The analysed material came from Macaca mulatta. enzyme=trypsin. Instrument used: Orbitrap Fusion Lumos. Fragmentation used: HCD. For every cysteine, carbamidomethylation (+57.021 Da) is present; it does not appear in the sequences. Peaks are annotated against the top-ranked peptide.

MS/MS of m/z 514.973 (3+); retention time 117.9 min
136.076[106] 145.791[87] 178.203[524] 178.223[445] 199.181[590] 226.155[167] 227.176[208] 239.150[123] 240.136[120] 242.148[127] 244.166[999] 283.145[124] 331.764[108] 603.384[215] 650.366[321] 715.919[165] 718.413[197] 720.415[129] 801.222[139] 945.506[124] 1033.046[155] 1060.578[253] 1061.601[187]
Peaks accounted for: {"y(2) +PK": 244.166, "y(5) +LFV": 603.384, "y(6) +D": 718.413, "y(9) +GWV": 1060.578, "b(2) +LL": 227.176, "b(11)++": 650.366, "y(2)-H2O": 226.155, "a(2)": 199.181, "internal-LQ": 242.148}
Proposed sequence: LLQKGWVDLFVPK
Confidence: good
Next best: none close
Modifications: none | Explained intensity: 55% | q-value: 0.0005 | Residues the ladder does not order: Q3-K4, G5-V7, L9-V11, P12-K13